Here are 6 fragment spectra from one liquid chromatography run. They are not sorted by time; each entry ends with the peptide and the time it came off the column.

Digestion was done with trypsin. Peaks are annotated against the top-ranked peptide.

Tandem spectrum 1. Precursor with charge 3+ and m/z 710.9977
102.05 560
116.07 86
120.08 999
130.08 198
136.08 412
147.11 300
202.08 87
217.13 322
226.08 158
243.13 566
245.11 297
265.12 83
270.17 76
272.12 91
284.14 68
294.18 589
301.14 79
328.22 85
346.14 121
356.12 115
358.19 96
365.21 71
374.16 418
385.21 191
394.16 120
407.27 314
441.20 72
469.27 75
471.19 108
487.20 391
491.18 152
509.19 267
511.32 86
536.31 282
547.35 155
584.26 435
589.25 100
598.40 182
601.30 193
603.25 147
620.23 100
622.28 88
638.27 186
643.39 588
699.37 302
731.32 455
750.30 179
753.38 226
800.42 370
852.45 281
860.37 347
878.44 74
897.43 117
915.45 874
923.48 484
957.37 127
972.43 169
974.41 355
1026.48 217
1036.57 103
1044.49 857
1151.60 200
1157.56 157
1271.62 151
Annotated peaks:
* 147.11 = y1
* 407.27 = y3
* 536.31 = y4
* 699.37 = y5
* 800.42 = y6
* 915.45 = y7
* 1044.49 = y8
* 1157.56 = y9
* 1271.62 = y10
* 243.13 = b2
* 487.20 = b4
* 584.26 = b5
* 731.32 = b6
* 860.37 = b7
* 974.41 = b8
* 897.43 = y7-18
* 1026.48 = y8-18
* 265.12 = TY internal
* 394.16 = TYE internal
* 509.19 = EDTY internal
* 601.30 = PFENL internal
* 102.05 = immonium E
* 120.08 = immonium F
* 136.08 = immonium Y
Peptide: IEEDPFENLEDTYELFK (confidence 99%)
Probable co-eluting peptide: LGVDIAVDSTGVFK, charge 2, m/z 710.89; its peaks: b4 385.21, y7 753.38, y8 852.45, y9 923.48, y10 1036.57, y11 1151.60
Eluted at 78.8 min

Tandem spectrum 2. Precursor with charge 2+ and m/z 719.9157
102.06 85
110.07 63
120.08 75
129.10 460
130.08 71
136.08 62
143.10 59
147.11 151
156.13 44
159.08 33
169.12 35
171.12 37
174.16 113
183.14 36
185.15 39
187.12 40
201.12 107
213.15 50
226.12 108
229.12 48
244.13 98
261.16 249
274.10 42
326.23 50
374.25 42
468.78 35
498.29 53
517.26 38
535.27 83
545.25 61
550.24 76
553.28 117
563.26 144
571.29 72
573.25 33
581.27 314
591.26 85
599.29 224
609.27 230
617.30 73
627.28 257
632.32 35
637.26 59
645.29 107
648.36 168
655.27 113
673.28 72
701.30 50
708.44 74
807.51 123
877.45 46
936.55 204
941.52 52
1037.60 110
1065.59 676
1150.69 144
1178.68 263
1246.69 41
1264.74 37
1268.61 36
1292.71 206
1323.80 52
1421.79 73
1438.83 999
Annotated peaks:
* 147.11 = y1
* 261.16 = y2
* 374.25 = y3
* 632.32 = y5
* 941.52 = y8
* 1323.80 = y11
* 229.12 = b2
* 498.29 = b4
* 708.44 = b6
* 807.51 = b7
* 936.55 = b8
* 468.78 = b8^2+
* 1065.59 = b9
* 1178.68 = b10
* 1292.71 = b11
* 129.10 = y1-18
* 244.13 = y2-17
* 1037.60 = a9
* 1150.69 = a10
* 1438.83 = precursor
* 102.06 = immonium E
Peptide: DIIRPIVEEINK (confidence 99%)
Eluted at 41.7 min

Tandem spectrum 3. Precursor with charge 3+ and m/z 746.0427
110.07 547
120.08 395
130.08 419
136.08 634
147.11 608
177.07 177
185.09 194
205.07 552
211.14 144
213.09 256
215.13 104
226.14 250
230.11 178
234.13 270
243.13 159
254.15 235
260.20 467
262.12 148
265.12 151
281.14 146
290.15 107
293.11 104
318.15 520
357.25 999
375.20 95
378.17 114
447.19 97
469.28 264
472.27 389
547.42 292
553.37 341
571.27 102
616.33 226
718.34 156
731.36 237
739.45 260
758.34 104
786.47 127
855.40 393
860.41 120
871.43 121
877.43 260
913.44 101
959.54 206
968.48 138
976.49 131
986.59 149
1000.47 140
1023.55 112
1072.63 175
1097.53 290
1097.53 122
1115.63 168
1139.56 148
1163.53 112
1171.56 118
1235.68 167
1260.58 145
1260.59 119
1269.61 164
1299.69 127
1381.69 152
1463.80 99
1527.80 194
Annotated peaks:
* 147.11 = y1
* 260.20 = y2
* 357.25 = y3
* 553.37 = y5
* 739.45 = y6
* 1023.55 = y8
* 1299.69 = y10
* 1527.80 = y12
* 205.07 = b2
* 318.15 = b3
* 447.19 = b4
* 1072.63 = y9-64
* 1463.80 = y12-64
* 254.15 = b3-64
* 177.07 = a2
* 290.15 = a3
* 378.17 = YVD internal
* 110.07 = immonium H
* 136.08 = immonium Y
Peptide: M[Oxidation]GLEYVDLYLM[Oxidation]HWPVPLK (confidence 99%)
Eluted at 69.5 min

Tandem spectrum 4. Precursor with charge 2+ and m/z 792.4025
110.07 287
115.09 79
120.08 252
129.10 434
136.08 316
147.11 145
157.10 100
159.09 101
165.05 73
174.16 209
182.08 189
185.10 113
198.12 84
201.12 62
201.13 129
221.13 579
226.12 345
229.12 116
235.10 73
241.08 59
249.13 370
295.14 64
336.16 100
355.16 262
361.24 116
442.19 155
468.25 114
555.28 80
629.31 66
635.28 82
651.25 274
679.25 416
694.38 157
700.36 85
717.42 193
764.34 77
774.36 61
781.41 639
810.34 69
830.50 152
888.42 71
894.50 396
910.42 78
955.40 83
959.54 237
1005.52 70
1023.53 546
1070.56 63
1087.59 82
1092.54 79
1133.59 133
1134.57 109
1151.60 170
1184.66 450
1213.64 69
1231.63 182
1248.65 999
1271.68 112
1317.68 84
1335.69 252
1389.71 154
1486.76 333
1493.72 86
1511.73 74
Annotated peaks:
* 361.24 = y3
* 694.38 = y6
* 781.41 = y7
* 894.50 = y8
* 1023.53 = y9
* 1151.60 = y10
* 1248.65 = y11
* 1335.69 = y12
* 249.13 = b2
* 336.16 = b3
* 129.10 = y1-18
* 717.42 = y7-64
* 830.50 = y8-64
* 959.54 = y9-64
* 1005.52 = y9-18
* 1087.59 = y10-64
* 1133.59 = y10-18
* 1134.57 = y10-17
* 1184.66 = y11-64
* 1231.63 = y11-17
* 1271.68 = y12-64
* 1317.68 = y12-18
* 221.13 = a2
* 198.12 = PQ-28 internal
* 201.12 = IS internal
* 226.12 = PQ internal
* 355.16 = PQE internal
* 442.19 = SPQE internal
* 468.25 = PQEI internal
* 555.28 = PQEIS internal
* 120.08 = immonium F
Peptide: TFSPQEISSM[Oxidation]VLTK (confidence 99%)
Eluted at 43.2 min

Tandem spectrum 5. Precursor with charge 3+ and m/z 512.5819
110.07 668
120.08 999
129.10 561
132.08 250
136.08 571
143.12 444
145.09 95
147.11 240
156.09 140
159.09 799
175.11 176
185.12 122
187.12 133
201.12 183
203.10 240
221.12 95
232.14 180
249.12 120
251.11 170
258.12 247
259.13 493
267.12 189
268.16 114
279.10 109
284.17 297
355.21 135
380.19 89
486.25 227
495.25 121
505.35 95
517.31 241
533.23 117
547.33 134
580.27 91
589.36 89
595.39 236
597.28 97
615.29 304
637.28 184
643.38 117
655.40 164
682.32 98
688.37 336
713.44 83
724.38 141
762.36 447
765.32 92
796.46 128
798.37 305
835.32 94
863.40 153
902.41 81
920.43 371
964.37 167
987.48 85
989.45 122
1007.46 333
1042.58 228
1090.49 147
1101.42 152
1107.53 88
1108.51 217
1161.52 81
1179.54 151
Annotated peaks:
* 284.17 = y2
* 355.21 = y3
* 486.25 = y4
* 615.29 = y5
* 762.36 = y6
* 863.40 = y7
* 920.43 = y8
* 1007.46 = y9
* 1108.51 = y10
* 1179.54 = y11
* 258.12 = b2
* 597.28 = y5-18
* 989.45 = y9-18
* 1090.49 = y10-18
* 110.07 = immonium H
* 120.08 = immonium F
* 159.09 = immonium W
Peptide: WAVATSGTFEMAHK (confidence 99%)
Eluted at 27.6 min

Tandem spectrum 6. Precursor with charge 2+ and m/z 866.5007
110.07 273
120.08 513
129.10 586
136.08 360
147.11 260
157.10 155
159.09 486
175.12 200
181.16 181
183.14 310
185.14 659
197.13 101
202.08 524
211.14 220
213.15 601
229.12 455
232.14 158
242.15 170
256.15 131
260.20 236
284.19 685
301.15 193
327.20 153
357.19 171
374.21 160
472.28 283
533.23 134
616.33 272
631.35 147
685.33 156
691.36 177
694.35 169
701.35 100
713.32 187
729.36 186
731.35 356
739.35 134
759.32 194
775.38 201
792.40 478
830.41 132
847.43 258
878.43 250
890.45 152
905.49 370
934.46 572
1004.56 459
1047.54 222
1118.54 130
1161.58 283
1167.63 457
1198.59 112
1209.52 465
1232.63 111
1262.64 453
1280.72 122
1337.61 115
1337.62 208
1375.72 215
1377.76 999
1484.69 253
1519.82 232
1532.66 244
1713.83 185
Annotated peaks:
* 147.11 = y1
* 691.36 = y6
* 792.40 = y7
* 905.49 = y8
* 1004.56 = y9
* 1167.63 = y10
* 1280.72 = y11
* 1377.76 = y12
* 1519.82 = y14
* 775.38 = y7-17
* 242.15 = VAA internal
* 374.21 = PLY internal
* 136.08 = immonium Y
Peptide: LVAAPLYVITTQSLDK (confidence 99%)
Probable co-eluting peptide: SNVFADLSLYFKGNNDDNEYLR, charge 3, m/z 865.41; its peaks: y1 175.12, b2 202.08, b3 301.15, y5 694.35, y10 1209.52, y11 1337.61
Eluted at 59.5 min